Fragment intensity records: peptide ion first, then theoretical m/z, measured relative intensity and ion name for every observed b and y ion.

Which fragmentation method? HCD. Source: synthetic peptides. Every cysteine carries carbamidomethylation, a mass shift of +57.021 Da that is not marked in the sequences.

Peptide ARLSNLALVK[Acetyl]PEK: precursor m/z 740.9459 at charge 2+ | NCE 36
1) 147.113 / 26 = y_1
2) 228.146 / 3 = b_2
3) 276.155 / 19 = y_2
4) 328.198 / 7 = b_6++
5) 363.716 / 6 = b_7++
6) 373.208 / 100 = y_3
7) 420.259 / 2 = b_8++
8) 542.305 / 5 = b_5
9) 543.314 / 27 = y_4
10) 642.382 / 2 = y_5
11) 655.389 / 9 = b_6
12) 726.426 / 36 = b_7
13) 755.466 / 2 = y_6
14) 826.503 / 3 = y_7
15) 839.510 / 54 = b_8
16) 938.578 / 60 = b_9
17) 939.587 / 7 = y_8
18) 1108.684 / 66 = b_10
19) 1334.779 / 5 = b_12

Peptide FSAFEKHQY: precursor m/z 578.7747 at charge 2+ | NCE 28
1) 182.081 / 7 = y_1
2) 235.108 / 47 = b_2
3) 306.145 / 16 = b_3
4) 310.140 / 21 = y_2
5) 424.208 / 5 = b_7++
6) 426.206 / 24 = y_6++
7) 447.199 / 47 = y_3
8) 453.213 / 18 = b_4
9) 461.725 / 75 = y_7++
10) 488.238 / 71 = b_8++
11) 505.241 / 100 = y_8++
12) 575.294 / 35 = y_4
13) 582.256 / 7 = b_5
14) 704.336 / 46 = y_5
15) 710.351 / 5 = b_6
16) 847.410 / 15 = b_7
17) 851.405 / 72 = y_6
18) 922.442 / 81 = y_7
19) 975.468 / 6 = b_8
20) 1009.474 / 45 = y_8

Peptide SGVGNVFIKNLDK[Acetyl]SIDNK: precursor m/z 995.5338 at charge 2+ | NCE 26
1) 244.129 / 8 = b_3
2) 261.156 / 99 = y_2
3) 376.183 / 46 = y_3
4) 415.194 / 8 = b_5
5) 489.267 / 10 = y_4
6) 514.262 / 36 = b_6
7) 576.299 / 38 = y_5
8) 661.330 / 22 = b_7
9) 738.906 / 9 = y_12++
10) 746.404 / 100 = y_6
11) 774.414 / 22 = b_8
12) 845.462 / 8 = y_14++
13) 861.431 / 36 = y_7
14) 865.460 / 13 = b_16++
15) 873.973 / 44 = y_15++
16) 922.481 / 8 = b_17++
17) 923.507 / 12 = y_16++
18) 974.515 / 23 = y_8
19) 1016.552 / 10 = b_10
20) 1088.558 / 54 = y_9
21) 1129.636 / 23 = b_11
22) 1216.653 / 80 = y_10
23) 1244.663 / 46 = b_12
24) 1329.737 / 31 = y_11
25) 1414.769 / 21 = b_13
26) 1476.806 / 68 = y_12
27) 1614.885 / 9 = b_15
28) 1729.912 / 45 = b_16

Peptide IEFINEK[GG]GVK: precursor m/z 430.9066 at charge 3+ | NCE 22
1) 147.113 / 24 = y_1
2) 243.134 / 73 = b_2
3) 246.181 / 4 = y_2
4) 303.203 / 32 = y_3
5) 390.202 / 16 = b_3
6) 394.717 / 9 = y_6++
7) 451.259 / 19 = y_7++
8) 503.286 / 11 = b_4
9) 524.793 / 100 = y_8++
10) 545.341 / 20 = y_4
11) 589.314 / 56 = y_9++
12) 674.383 / 15 = y_5
13) 746.372 / 8 = b_6
14) 788.426 / 66 = y_6
15) 901.510 / 12 = y_7

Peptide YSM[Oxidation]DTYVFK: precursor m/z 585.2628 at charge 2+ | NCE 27
1) 147.113 / 46 = y_1
2) 251.103 / 86 = b_2
3) 294.181 / 100 = y_2
4) 393.250 / 29 = y_3
5) 398.138 / 11 = b_3
6) 460.215 / 43 = y_7++
7) 503.731 / 87 = y_8++
8) 513.165 / 11 = b_4
9) 556.313 / 23 = y_4
10) 614.213 / 8 = b_5
11) 657.361 / 32 = y_5
12) 772.388 / 68 = y_6
13) 777.276 / 5 = b_6
14) 876.344 / 5 = b_7
15) 919.423 / 77 = y_7
16) 1006.455 / 95 = y_8
17) 1023.413 / 1 = b_8

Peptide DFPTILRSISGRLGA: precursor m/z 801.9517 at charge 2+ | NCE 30
1) 560.315 / 1 = y_6
2) 670.904 / 5 = y_13++
3) 672.375 / 4 = b_12++
4) 744.438 / 100 = y_14++
5) 757.428 / 1 = b_14++
6) 760.431 / 3 = y_8

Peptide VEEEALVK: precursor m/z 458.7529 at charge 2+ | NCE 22
1) 147.113 / 5 = y_1
2) 229.118 / 52 = b_2
3) 246.181 / 4 = y_2
4) 358.161 / 3 = b_3
5) 359.265 / 2 = y_3
6) 409.219 / 3 = y_7++
7) 430.302 / 3 = y_4
8) 559.345 / 8 = y_5
9) 671.325 / 2 = b_6
10) 688.388 / 100 = y_6
11) 770.393 / 1 = b_7
12) 817.430 / 47 = y_7

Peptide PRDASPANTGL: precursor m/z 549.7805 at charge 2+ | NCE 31
1) 132.102 / 15 = y_1
2) 189.123 / 32 = y_2
3) 254.161 / 10 = b_2
4) 290.171 / 16 = y_3
5) 312.659 / 22 = b_6++
6) 369.188 / 8 = b_3
7) 405.199 / 37 = b_8++
8) 440.225 / 10 = b_4
9) 455.723 / 30 = b_9++
10) 527.257 / 70 = b_5
11) 572.304 / 9 = y_6
12) 695.347 / 100 = b_7
13) 809.390 / 95 = b_8
14) 967.459 / 23 = b_10

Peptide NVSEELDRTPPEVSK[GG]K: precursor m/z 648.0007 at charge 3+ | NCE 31
1) 147.113 / 2 = y_1
2) 214.119 / 14 = b_2
3) 389.251 / 1 = y_2
4) 401.227 / 1 = y_6++
5) 449.753 / 12 = y_7++
6) 476.283 / 3 = y_3
7) 575.351 / 2 = y_4
8) 578.328 / 4 = y_9++
9) 635.841 / 3 = y_10++
10) 692.383 / 6 = y_11++
11) 756.904 / 8 = y_12++
12) 801.446 / 8 = y_6
13) 821.426 / 10 = y_13++
14) 864.942 / 100 = y_14++
15) 898.499 / 7 = y_7
16) 914.476 / 3 = y_15++
17) 999.547 / 2 = y_8
18) 1044.496 / 5 = b_9

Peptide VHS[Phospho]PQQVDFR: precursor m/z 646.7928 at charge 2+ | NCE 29
1) 175.119 / 9 = y_1
2) 237.135 / 69 = b_2
3) 322.187 / 67 = y_2
4) 404.133 / 19 = b_3
5) 437.214 / 5 = y_3
6) 445.230 / 2 = y_7++
7) 536.283 / 5 = y_4
8) 597.259 / 44 = y_9++
9) 629.244 / 3 = b_5
10) 664.341 / 5 = y_5
11) 792.400 / 5 = y_6
12) 856.371 / 2 = b_7
13) 889.453 / 100 = y_7
14) 971.398 / 14 = b_8
15) 1056.451 / 26 = y_8

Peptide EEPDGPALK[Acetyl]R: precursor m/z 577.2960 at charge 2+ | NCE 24
1) 175.119 / 2 = y_1
2) 259.092 / 5 = b_2
3) 342.214 / 1 = y_6++
4) 345.224 / 3 = y_2
5) 448.253 / 100 = y_8++
6) 458.309 / 2 = y_3
7) 626.398 / 6 = y_5
8) 683.420 / 8 = y_6
9) 798.447 / 4 = y_7
10) 895.500 / 15 = y_8

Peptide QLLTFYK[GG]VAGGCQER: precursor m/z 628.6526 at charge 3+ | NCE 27
1) 175.119 / 5 = y_1
2) 242.150 / 14 = b_2
3) 304.162 / 3 = y_2
4) 325.140 / 2 = y_5++
5) 353.650 / 3 = y_6++
6) 355.234 / 8 = b_3
7) 389.169 / 9 = y_7++
8) 432.220 / 5 = y_3
9) 438.703 / 3 = y_8++
10) 456.282 / 2 = b_4
11) 504.779 / 1 = b_7++
12) 559.772 / 14 = y_9++
13) 592.251 / 5 = y_4
14) 603.350 / 2 = b_5
15) 641.304 / 24 = y_10++
16) 649.272 / 18 = y_5
17) 706.294 / 95 = y_6
18) 714.838 / 17 = y_11++
19) 765.362 / 17 = y_12++
20) 766.413 / 10 = b_6
21) 777.331 / 100 = y_7
22) 821.904 / 18 = y_13++
23) 876.399 / 44 = y_8
24) 1008.551 / 1 = b_7
25) 1118.537 / 6 = y_9
26) 1281.600 / 3 = y_10

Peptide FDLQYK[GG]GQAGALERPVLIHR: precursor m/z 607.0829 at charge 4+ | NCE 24
1) 175.119 / 3 = y_1
2) 263.103 / 29 = b_2
3) 376.187 / 8 = b_3
4) 420.923 / 2 = y_11+++
5) 444.602 / 6 = y_12+++
6) 455.227 / 3 = b_6++
7) 487.288 / 3 = y_13+++
8) 504.245 / 13 = b_4
9) 510.309 / 5 = y_8++
10) 547.767 / 8 = b_8++
11) 566.851 / 18 = y_9++
12) 583.285 / 5 = b_9++
13) 587.008 / 32 = y_15+++
14) 602.370 / 17 = y_10++
15) 630.880 / 100 = y_11++
16) 641.362 / 49 = y_16+++
17) 666.399 / 94 = y_12++
18) 684.048 / 18 = y_17+++
19) 721.743 / 46 = y_18+++
20) 730.428 / 12 = y_13++
21) 758.939 / 54 = y_14++
22) 760.085 / 20 = y_19+++
23) 880.008 / 6 = y_15++
24) 909.446 / 6 = b_6
25) 961.540 / 11 = y_16++